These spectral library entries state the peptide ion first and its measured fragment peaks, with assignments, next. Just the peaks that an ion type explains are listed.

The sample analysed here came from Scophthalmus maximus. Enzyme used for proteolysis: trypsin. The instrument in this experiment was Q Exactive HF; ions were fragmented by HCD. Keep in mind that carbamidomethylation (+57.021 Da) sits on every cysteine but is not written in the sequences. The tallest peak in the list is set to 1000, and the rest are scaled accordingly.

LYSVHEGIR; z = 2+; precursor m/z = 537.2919
110.071 : 262 = imm(H)
136.076 : 634 = imm(Y)
175.119 : 206 = y1
249.160 : 485 = a2
277.154 : 204 = b2
306.166 : 244 = y5++
345.223 : 130 = y3
399.217 : 312 = y7++
480.747 : 344 = y8++
611.326 : 523 = y5
710.393 : 188 = y6
797.426 : 1000 = y7
960.493 : 198 = y8
Estimated probability: 99%

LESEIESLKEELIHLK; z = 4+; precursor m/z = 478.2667
110.072 : 327 = imm(H)
129.103 : 292 = y1-H2O
147.113 : 246 = y1
215.139 : 1000 = a2
243.134 : 419 = b2
260.197 : 198 = y2
312.157 : 86 = b3-H2O
364.236 : 90 = LIH internal
397.257 : 136 = y3
505.307 : 185 = y8++
510.339 : 92 = y4
561.848 : 118 = y9++
605.364 : 650 = y10++
660.880 : 341 = y11-H2O++
669.885 : 753 = y11++
726.430 : 678 = y12++
752.461 : 86 = y6
781.951 : 94 = y13-H2O++
782.458 : 128 = y13-H2O++ isotope
790.942 : 111 = y13++
881.512 : 298 = y7
Estimated probability: 99%